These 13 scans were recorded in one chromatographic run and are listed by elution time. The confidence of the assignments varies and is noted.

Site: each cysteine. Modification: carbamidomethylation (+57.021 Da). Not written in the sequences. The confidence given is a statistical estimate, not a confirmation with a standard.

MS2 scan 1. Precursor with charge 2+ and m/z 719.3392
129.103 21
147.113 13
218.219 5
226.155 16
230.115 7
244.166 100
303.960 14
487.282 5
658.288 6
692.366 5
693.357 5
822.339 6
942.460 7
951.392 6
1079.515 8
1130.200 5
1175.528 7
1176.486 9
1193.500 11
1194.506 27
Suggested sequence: TQQ[+0.9840]HYYEKDPK
How sure: fairly confident
Runners-up: TQ[+0.9840]QHYYEKDPK (doubtful)
The fragments leave the site open.
Explained intensity: 79% | Residues the ladder does not order: T1-Q2, K8-D9
Peak annotations (top candidate):
129.103 21 y1-H2O
147.113 13 y1
218.219 5 unknown
226.155 16 y2-H2O
230.115 7 b2
244.166 100 y2
303.960 14 unknown
487.282 5 y4
658.288 6 unknown
692.366 5 unknown
693.357 5 unknown
822.339 6 b6
942.460 7 y7
951.392 6 b7
1079.515 8 y8
1130.200 5 unknown
1175.528 7 unknown
1176.486 9 b9-H2O
1193.500 11 unknown
1194.506 27 b9

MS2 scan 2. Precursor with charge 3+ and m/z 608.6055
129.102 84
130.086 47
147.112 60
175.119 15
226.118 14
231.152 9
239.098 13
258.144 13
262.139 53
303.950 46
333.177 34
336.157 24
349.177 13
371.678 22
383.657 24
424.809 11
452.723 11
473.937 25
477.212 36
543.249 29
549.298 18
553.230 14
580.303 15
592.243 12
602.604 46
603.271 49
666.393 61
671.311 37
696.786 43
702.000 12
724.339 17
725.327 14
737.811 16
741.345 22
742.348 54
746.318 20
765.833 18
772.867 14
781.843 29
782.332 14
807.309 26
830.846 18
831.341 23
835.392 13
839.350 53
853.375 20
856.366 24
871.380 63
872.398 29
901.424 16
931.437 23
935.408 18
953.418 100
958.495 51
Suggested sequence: QREEQAEPDGTEVADK with a sodium ion in place of a proton (+21.982 Da) (unlocalised)
How sure: fairly confident
Peak annotations:
129.102 84 y1-H2O
130.086 47 y1-NH3
147.112 60 y1
175.119 15 unknown
226.118 14 unknown
231.152 9 unknown
239.098 13 unknown
258.144 13 unknown
262.139 53 y2
303.950 46 unknown
333.177 34 y3
336.157 24 b5 2+
349.177 13 unknown
371.678 22 b6 2+
383.657 24 unknown
424.809 11 unknown
452.723 11 unknown
473.937 25 unknown
477.212 36 y9 2+
543.249 29 b4
549.298 18 unknown
553.230 14 b9 2+
580.303 15 unknown
592.243 12 unknown
602.604 46 p-H2O 3+
603.271 49 unknown
666.393 61 unknown
671.311 37 b5
696.786 43 b12 2+
702.000 12 unknown
724.339 17 b6-H2O
725.327 14 b6-NH3
737.811 16 b13-NH3 2+
741.345 22 unknown
742.348 54 b6
746.318 20 b13 2+
765.833 18 unknown
772.867 14 unknown
781.843 29 b14 2+
782.332 14 unknown
807.309 26 unknown
830.846 18 b15-NH3 2+
831.341 23 b15-NH3 2+ isotope
835.392 13 unknown
839.350 53 b15 2+
853.375 20 b7-H2O
856.366 24 y8
871.380 63 unknown
872.398 29 unknown
901.424 16 unknown
931.437 23 unknown
935.408 18 y9-H2O
953.418 100 y9
958.495 51 unknown

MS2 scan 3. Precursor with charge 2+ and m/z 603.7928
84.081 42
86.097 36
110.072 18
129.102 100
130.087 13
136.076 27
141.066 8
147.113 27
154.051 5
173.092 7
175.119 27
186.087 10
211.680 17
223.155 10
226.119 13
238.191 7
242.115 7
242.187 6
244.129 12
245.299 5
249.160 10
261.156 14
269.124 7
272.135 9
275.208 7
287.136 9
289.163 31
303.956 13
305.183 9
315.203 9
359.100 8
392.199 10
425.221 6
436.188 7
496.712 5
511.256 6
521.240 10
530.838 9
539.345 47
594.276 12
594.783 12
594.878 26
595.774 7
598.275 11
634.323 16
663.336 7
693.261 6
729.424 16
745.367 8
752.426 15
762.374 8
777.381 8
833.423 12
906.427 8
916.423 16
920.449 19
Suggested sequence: GGATSAQIEMNK
How sure: confident
Explained intensity: 44% | Residues the ladder does not order: G1-A3
Peak annotations:
84.081 42 imm K-NH3
86.097 36 imm L/I
110.072 18 unknown
129.102 100 y1-H2O
130.087 13 y1-NH3
136.076 27 unknown
141.066 8 unknown
147.113 27 y1
154.051 5 unknown
173.092 7 unknown
175.119 27 unknown
186.087 10 b3
211.680 17 unknown
223.155 10 unknown
226.119 13 unknown
238.191 7 unknown
242.115 7 unknown
242.187 6 unknown
244.129 12 y2-NH3
245.299 5 unknown
249.160 10 unknown
261.156 14 y2
269.124 7 b4-H2O
272.135 9 unknown
275.208 7 unknown
287.136 9 b4
289.163 31 unknown
303.956 13 unknown
305.183 9 unknown
315.203 9 unknown
359.100 8 unknown
392.199 10 y3
425.221 6 unknown
436.188 7 unknown
496.712 5 unknown
511.256 6 y9 2+
521.240 10 y4
530.838 9 unknown
539.345 47 unknown
594.276 12 unknown
594.783 12 p-H2O 2+
594.878 26 unknown
595.774 7 unknown
598.275 11 unknown
634.323 16 y5
663.336 7 unknown
693.261 6 unknown
729.424 16 unknown
745.367 8 unknown
752.426 15 unknown
762.374 8 y6
777.381 8 unknown
833.423 12 y7
906.427 8 unknown
916.423 16 unknown
920.449 19 y8

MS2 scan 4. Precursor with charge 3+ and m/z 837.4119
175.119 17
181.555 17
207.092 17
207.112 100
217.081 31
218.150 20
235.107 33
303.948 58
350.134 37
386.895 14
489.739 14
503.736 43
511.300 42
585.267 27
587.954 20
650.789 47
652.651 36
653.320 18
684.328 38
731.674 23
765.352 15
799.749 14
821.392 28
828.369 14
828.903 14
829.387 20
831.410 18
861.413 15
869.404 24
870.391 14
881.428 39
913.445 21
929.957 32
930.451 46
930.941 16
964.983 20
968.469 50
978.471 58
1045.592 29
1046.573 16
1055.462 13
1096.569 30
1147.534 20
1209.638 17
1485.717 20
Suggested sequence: DSLRPDHGQYMIKVENDHGVAK selected as M+1
How sure: fairly confident
Explained intensity: 34% | Protein's organism: Mus musculus | Residues the ladder does not order: D1-D6, G8-Q9, E15-D17, H18-V20, A21-K22
Peak annotations:
175.119 17 unknown
181.555 17 unknown
207.092 17 unknown
207.112 100 unknown
217.081 31 unknown
218.150 20 y2
235.107 33 unknown
303.948 58 unknown
350.134 37 unknown
386.895 14 unknown
489.739 14 unknown
503.736 43 b9 2+
511.300 42 y5
585.267 27 b10 2+
587.954 20 unknown
650.789 47 b11 2+
652.651 36 unknown
653.320 18 unknown
684.328 38 b6
731.674 23 unknown
765.352 15 unknown
799.749 14 unknown
821.392 28 b7
828.369 14 unknown
828.903 14 unknown
829.387 20 unknown
831.410 18 p-NH3 3+
861.413 15 unknown
869.404 24 y8
870.391 14 unknown
881.428 39 unknown
913.445 21 y16 2+
929.957 32 unknown
930.451 46 unknown
930.941 16 unknown
964.983 20 unknown
968.469 50 y9
978.471 58 unknown
1045.592 29 unknown
1046.573 16 unknown
1055.462 13 unknown
1096.569 30 y10
1147.534 20 unknown
1209.638 17 y11
1485.717 20 y13-H2O

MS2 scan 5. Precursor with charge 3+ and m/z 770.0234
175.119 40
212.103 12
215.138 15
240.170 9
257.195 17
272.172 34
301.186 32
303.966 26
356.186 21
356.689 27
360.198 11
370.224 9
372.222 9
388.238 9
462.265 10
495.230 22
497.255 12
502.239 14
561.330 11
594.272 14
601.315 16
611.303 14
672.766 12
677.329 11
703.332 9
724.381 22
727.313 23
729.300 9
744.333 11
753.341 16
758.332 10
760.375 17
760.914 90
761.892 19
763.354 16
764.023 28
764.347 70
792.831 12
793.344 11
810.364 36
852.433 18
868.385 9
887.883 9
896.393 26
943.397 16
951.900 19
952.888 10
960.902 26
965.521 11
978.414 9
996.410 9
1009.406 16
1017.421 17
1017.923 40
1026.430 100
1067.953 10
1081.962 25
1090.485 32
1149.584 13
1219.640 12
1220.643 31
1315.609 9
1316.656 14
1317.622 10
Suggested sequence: KKMEGDLNEMEIQLNHANR + a potassium ion in place of a proton (+37.956 Da) (site open)
How sure: fairly confident
Peak annotations:
175.119 40 y1
212.103 12 unknown
215.138 15 unknown
240.170 9 b2-NH3
257.195 17 b2
272.172 34 unknown
301.186 32 unknown
303.966 26 unknown
356.186 21 unknown
356.689 27 unknown
360.198 11 y3
370.224 9 b3-H2O
372.222 9 unknown
388.238 9 b3
462.265 10 unknown
495.230 22 unknown
497.255 12 y4
502.239 14 unknown
561.330 11 unknown
594.272 14 y5-NH3
601.315 16 unknown
611.303 14 y5
672.766 12 unknown
677.329 11 unknown
703.332 9 unknown
724.381 22 y6
727.313 23 unknown
729.300 9 unknown
744.333 11 unknown
753.341 16 unknown
758.332 10 unknown
760.375 17 unknown
760.914 90 unknown
761.892 19 unknown
763.354 16 unknown
764.023 28 p-H2O 3+
764.347 70 p-NH3 3+
792.831 12 b13 2+
793.344 11 unknown
810.364 36 y13 2+
852.433 18 y7
868.385 9 unknown
887.883 9 y15-NH3 2+
896.393 26 y15 2+
943.397 16 unknown
951.900 19 y16-H2O 2+
952.888 10 unknown
960.902 26 y16 2+
965.521 11 y8
978.414 9 unknown
996.410 9 unknown
1009.406 16 unknown
1017.421 17 y17-H2O 2+
1017.923 40 y17-NH3 2+
1026.430 100 y17 2+
1067.953 10 unknown
1081.962 25 y18-NH3 2+
1090.485 32 y18 2+
1149.584 13 unknown
1219.640 12 unknown
1220.643 31 unknown
1315.609 9 unknown
1316.656 14 unknown
1317.622 10 unknown

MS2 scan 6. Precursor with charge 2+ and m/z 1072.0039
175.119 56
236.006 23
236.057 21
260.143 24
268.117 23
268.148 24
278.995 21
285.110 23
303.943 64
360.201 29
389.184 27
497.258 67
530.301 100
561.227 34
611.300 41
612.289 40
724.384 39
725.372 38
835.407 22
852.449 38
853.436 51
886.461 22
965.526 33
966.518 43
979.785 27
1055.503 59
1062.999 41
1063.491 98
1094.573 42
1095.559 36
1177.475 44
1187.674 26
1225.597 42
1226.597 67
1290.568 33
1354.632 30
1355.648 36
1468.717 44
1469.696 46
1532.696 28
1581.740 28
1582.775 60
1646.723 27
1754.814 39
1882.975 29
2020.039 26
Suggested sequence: KMEGDLNEMEIQ[+0.9840]LNHANR
How sure: tentative
Runners-up: KMEGDLNEMEIQLN[+0.9840]HANR (doubtful)
The fragments leave the site open.
Peak annotations (top candidate):
175.119 56 y1
236.006 23 unknown
236.057 21 unknown
260.143 24 b2
268.117 23 unknown
268.148 24 unknown
278.995 21 unknown
285.110 23 unknown
303.943 64 unknown
360.201 29 y3
389.184 27 b3
497.258 67 y4
530.301 100 unknown
561.227 34 b5
611.300 41 y5
612.289 40 unknown
724.384 39 y6
725.372 38 unknown
835.407 22 unknown
852.449 38 unknown
853.436 51 y7
886.461 22 unknown
965.526 33 unknown
966.518 43 y8
979.785 27 unknown
1055.503 59 unknown
1062.999 41 p-H2O 2+
1063.491 98 p-NH3 2+
1094.573 42 unknown
1095.559 36 y9
1177.475 44 b10
1187.674 26 unknown
1225.597 42 unknown
1226.597 67 y10
1290.568 33 b11
1354.632 30 unknown
1355.648 36 y11
1468.717 44 unknown
1469.696 46 y12
1532.696 28 b13
1581.740 28 unknown
1582.775 60 y13
1646.723 27 b14
1754.814 39 y15
1882.975 29 unknown
2020.039 26 unknown

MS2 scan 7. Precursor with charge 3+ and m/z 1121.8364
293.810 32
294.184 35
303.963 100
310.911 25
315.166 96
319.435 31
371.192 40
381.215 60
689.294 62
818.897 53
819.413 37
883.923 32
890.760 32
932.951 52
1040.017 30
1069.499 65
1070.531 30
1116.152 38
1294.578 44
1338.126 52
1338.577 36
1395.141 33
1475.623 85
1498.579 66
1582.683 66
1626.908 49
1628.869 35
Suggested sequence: AKDVCDSCSFNVDVEAPRQDSSGQSLESFK selected as M+1
How sure: leaning
Runners-up: AKDVCDSCSFN[+0.9840]VDVEAPRQDSSGQSLESFK (doubtful)
The 1 Da shift has two readings: isotope or deamidation.
Protein's organism: Mus musculus
Peak annotations (top candidate):
293.810 32 unknown
294.184 35 y2
303.963 100 unknown
310.911 25 unknown
315.166 96 b3
319.435 31 unknown
371.192 40 unknown
381.215 60 y3
689.294 62 b6
818.897 53 y15 2+
819.413 37 unknown
883.923 32 unknown
890.760 32 unknown
932.951 52 y17 2+
1040.017 30 y19 2+
1069.499 65 y10
1070.531 30 unknown
1116.152 38 unknown
1294.578 44 y12-H2O
1338.126 52 unknown
1338.577 36 unknown
1395.141 33 y25 2+
1475.623 85 unknown
1498.579 66 b13
1582.683 66 unknown
1626.908 49 unknown
1628.869 35 unknown

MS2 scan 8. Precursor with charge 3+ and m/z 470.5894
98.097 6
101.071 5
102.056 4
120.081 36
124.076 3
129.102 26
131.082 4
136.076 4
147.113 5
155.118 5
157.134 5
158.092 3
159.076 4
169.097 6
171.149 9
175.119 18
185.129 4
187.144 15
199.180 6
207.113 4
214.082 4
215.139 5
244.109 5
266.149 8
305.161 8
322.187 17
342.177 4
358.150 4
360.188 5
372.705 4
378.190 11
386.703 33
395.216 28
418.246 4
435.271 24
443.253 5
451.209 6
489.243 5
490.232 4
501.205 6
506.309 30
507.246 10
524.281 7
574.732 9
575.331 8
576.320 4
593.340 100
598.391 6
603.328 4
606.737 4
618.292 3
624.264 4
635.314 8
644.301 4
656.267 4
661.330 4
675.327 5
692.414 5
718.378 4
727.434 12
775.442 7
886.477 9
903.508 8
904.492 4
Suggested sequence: KGSSFQT[-18.0106]VSALFR
How sure: fairly confident
Explained intensity: 55% | Residues the ladder does not order: K1-S4
Peak annotations:
98.097 6 unknown
101.071 5 imm Q
102.056 4 unknown
120.081 36 imm F
124.076 3 unknown
129.102 26 unknown
131.082 4 int. SA-CO
136.076 4 unknown
147.113 5 unknown
155.118 5 unknown
157.134 5 int. AL-CO
158.092 3 y1-NH3
159.076 4 int. SA
169.097 6 b2-NH3
171.149 9 unknown
175.119 18 y1
185.129 4 int. AL
187.144 15 unknown
199.180 6 unknown
207.113 4 unknown
214.082 4 unknown
215.139 5 unknown
244.109 5 unknown
266.149 8 unknown
305.161 8 y2-NH3
322.187 17 y2
342.177 4 b4-H2O
358.150 4 unknown
360.188 5 b4
372.705 4 unknown
378.190 11 unknown
386.703 33 unknown
395.216 28 unknown
418.246 4 y3-NH3
435.271 24 y3
443.253 5 y8-H2O 2+
451.209 6 unknown
489.243 5 b5-H2O
490.232 4 b5-NH3
501.205 6 unknown
506.309 30 y4
507.246 10 unknown
524.281 7 unknown
574.732 9 unknown
575.331 8 y5-H2O
576.320 4 y5-NH3
593.340 100 y5
598.391 6 unknown
603.328 4 unknown
606.737 4 unknown
618.292 3 b6-NH3
624.264 4 unknown
635.314 8 b6
644.301 4 unknown
656.267 4 unknown
661.330 4 unknown
675.327 5 unknown
692.414 5 y6
718.378 4 unknown
727.434 12 unknown
775.442 7 y7
886.477 9 y8-NH3
903.508 8 y8
904.492 4 unknown

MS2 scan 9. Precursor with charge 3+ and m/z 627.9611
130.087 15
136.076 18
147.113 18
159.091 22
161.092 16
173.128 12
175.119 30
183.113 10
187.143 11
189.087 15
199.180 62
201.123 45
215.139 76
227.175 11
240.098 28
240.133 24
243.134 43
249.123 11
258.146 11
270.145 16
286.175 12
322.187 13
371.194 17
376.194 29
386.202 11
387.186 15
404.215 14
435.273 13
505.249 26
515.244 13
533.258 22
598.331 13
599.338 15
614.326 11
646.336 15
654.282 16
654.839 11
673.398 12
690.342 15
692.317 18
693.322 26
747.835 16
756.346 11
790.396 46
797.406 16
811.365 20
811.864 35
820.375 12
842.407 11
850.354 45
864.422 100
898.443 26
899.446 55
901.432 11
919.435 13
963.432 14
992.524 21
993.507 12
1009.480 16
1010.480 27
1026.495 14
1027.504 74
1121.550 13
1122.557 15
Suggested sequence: no reliable match

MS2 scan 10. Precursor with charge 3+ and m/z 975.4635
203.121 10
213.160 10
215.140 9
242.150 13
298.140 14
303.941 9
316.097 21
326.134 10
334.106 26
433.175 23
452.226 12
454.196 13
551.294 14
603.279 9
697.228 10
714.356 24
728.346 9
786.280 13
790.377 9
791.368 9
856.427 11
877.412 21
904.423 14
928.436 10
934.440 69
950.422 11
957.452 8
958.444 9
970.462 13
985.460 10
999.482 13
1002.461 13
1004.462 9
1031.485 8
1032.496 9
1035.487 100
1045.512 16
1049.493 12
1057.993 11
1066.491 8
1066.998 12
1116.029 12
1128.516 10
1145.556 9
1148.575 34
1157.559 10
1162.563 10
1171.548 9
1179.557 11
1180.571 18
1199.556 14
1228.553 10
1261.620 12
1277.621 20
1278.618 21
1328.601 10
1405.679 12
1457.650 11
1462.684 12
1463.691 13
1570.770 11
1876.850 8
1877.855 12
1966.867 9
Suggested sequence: DSMVLGWKQPDTTGGAEITGYYVNYR selected as M+3
How sure: confident
Explained intensity: 56% | Protein's organism: Mus musculus | Residues the ladder does not order: D1-M3, L5-G6, K8-Q9, P10-T13, G15-A16, N24-R26
Peak annotations:
203.121 10 unknown
213.160 10 int. VL
215.140 9 int. IT
242.150 13 unknown
298.140 14 unknown
303.941 9 unknown
316.097 21 b3-H2O
326.134 10 unknown
334.106 26 b3
433.175 23 b4
452.226 12 y3
454.196 13 unknown
551.294 14 y4
603.279 9 b6
697.228 10 unknown
714.356 24 y5
728.346 9 unknown
786.280 13 unknown
790.377 9 unknown
791.368 9 unknown
856.427 11 unknown
877.412 21 y6
904.423 14 unknown
928.436 10 unknown
934.440 69 y7
950.422 11 unknown
957.452 8 unknown
958.444 9 unknown
970.462 13 unknown
985.460 10 b19-H2O 2+
999.482 13 unknown
1002.461 13 unknown
1004.462 9 unknown
1031.485 8 unknown
1032.496 9 unknown
1035.487 100 y8
1045.512 16 b9
1049.493 12 unknown
1057.993 11 y19-H2O 2+
1066.491 8 unknown
1066.998 12 y19 2+
1116.029 12 unknown
1128.516 10 unknown
1145.556 9 unknown
1148.575 34 y9
1157.559 10 unknown
1162.563 10 unknown
1171.548 9 unknown
1179.557 11 y21-H2O 2+
1180.571 18 unknown
1199.556 14 unknown
1228.553 10 unknown
1261.620 12 unknown
1277.621 20 y10
1278.618 21 y10 isotope
1328.601 10 unknown
1405.679 12 y12
1457.650 11 unknown
1462.684 12 y13
1463.691 13 y13 isotope
1570.770 11 unknown
1876.850 8 y17
1877.855 12 y17 isotope
1966.867 9 unknown

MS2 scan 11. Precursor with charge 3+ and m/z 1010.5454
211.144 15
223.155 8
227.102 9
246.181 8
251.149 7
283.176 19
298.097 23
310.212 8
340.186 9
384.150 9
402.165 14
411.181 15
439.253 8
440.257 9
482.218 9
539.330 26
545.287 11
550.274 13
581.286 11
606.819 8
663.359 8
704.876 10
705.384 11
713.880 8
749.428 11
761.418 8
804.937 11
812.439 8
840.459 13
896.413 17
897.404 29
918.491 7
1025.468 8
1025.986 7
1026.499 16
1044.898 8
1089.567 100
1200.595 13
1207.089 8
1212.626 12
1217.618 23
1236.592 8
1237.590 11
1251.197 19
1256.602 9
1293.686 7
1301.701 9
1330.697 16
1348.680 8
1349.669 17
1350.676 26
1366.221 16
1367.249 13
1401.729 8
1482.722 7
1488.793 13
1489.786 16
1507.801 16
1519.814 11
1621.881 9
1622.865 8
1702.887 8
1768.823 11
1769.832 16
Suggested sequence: CHLAVQGPVHILTLSALQPQDSGLVAFR selected as M+2
How sure: confident
Explained intensity: 46% | Protein's organism: Mus musculus | Residues the ladder does not order: C1-H2, Q6-H10, P19-D21, S22-R28
Peak annotations:
211.144 15 unknown
223.155 8 int. HL-CO
227.102 9 unknown
246.181 8 unknown
251.149 7 int. HL
283.176 19 unknown
298.097 23 b2
310.212 8 unknown
340.186 9 unknown
384.150 9 unknown
402.165 14 unknown
411.181 15 b3
439.253 8 unknown
440.257 9 unknown
482.218 9 b4
539.330 26 unknown
545.287 11 y10 2+
550.274 13 b10 2+
581.286 11 b5
606.819 8 b11 2+
663.359 8 b12 2+
704.876 10 b13-H2O 2+
705.384 11 b13-H2O 2+ isotope
713.880 8 b13 2+
749.428 11 y7
761.418 8 b14-H2O 2+
804.937 11 b15-H2O 2+
812.439 8 unknown
840.459 13 b16-H2O 2+
896.413 17 unknown
897.404 29 unknown
918.491 7 unknown
1025.468 8 unknown
1025.986 7 unknown
1026.499 16 unknown
1044.898 8 unknown
1089.567 100 y10
1200.595 13 y11-NH3
1207.089 8 unknown
1212.626 12 b11
1217.618 23 y11
1236.592 8 unknown
1237.590 11 unknown
1251.197 19 unknown
1256.602 9 unknown
1293.686 7 unknown
1301.701 9 unknown
1330.697 16 y12
1348.680 8 unknown
1349.669 17 unknown
1350.676 26 unknown
1366.221 16 unknown
1367.249 13 unknown
1401.729 8 y13
1482.722 7 unknown
1488.793 13 y14
1489.786 16 y14 isotope
1507.801 16 unknown
1519.814 11 unknown
1621.881 9 unknown
1622.865 8 unknown
1702.887 8 y16
1768.823 11 unknown
1769.832 16 unknown

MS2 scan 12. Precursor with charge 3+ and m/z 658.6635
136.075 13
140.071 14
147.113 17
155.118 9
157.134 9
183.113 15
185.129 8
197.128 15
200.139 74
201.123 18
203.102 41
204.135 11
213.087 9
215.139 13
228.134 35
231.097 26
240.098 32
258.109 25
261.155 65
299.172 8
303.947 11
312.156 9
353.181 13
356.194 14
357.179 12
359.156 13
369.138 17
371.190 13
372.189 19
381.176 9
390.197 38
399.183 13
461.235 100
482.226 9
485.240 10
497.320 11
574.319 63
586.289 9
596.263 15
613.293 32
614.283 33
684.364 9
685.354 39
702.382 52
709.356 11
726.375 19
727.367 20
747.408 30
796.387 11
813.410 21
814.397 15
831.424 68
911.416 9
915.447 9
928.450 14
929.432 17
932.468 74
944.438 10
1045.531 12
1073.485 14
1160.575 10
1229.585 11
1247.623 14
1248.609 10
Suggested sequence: NLQQ[+0.9840]EISDLTEQIAEGGK
How sure: tentative
Runners-up: NLQ[+0.9840]QEISDLTEQIAEGGK (doubtful); NLQQEISDLTEQIAEGGK selected as M+1 (doubtful); N[+0.9840]LQQEISDLTEQIAEGGK (doubtful)
Peak annotations (top candidate):
136.075 13 unknown
140.071 14 unknown
147.113 17 y1
155.118 9 unknown
157.134 9 int. IA-CO
183.113 15 int. IS-H2O
185.129 8 int. IA
197.128 15 int. LT-H2O
200.139 74 a2
201.123 18 int. IS
203.102 41 int. TE-CO
204.135 11 y2
213.087 9 int. TE-H2O
215.139 13 int. LT
228.134 35 b2
231.097 26 int. TE
240.098 32 unknown
258.109 25 int. QQ[+0.9840]
261.155 65 y3
299.172 8 unknown
303.947 11 unknown
312.156 9 unknown
353.181 13 unknown
356.194 14 b3
357.179 12 unknown
359.156 13 int. TEQ
369.138 17 unknown
371.190 13 unknown
372.189 19 y4-H2O
381.176 9 unknown
390.197 38 y4
399.183 13 unknown
461.235 100 y5
482.226 9 unknown
485.240 10 b4
497.320 11 unknown
574.319 63 y6
586.289 9 unknown
596.263 15 b5-H2O
613.293 32 unknown
614.283 33 b5
684.364 9 y7-H2O
685.354 39 y7-NH3
702.382 52 y7
709.356 11 b6-H2O
726.375 19 unknown
727.367 20 b6
747.408 30 unknown
796.387 11 b7-H2O
813.410 21 y8-H2O
814.397 15 b7
831.424 68 y8
911.416 9 b8-H2O
915.447 9 y9-NH3
928.450 14 unknown
929.432 17 b8
932.468 74 y9
944.438 10 unknown
1045.531 12 unknown
1073.485 14 unknown
1160.575 10 y11
1229.585 11 y12-H2O
1247.623 14 y12
1248.609 10 unknown

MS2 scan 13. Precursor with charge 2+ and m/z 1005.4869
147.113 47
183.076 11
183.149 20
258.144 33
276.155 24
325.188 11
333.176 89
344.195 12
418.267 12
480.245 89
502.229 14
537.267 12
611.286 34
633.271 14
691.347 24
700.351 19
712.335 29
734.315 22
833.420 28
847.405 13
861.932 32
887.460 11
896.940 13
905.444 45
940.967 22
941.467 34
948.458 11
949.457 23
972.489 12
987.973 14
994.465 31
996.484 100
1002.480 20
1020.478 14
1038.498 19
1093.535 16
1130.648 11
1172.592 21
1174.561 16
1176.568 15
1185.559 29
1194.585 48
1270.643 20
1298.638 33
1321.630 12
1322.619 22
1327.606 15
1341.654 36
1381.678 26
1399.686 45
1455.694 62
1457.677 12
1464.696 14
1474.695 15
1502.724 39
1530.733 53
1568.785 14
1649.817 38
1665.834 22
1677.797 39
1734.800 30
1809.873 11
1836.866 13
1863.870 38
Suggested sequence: unknown

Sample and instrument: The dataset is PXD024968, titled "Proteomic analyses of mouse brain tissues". Origin (species): Mus musculus. Cleaved with trypsin. Fragmentation by HCD; spectra measured on Q Exactive HF.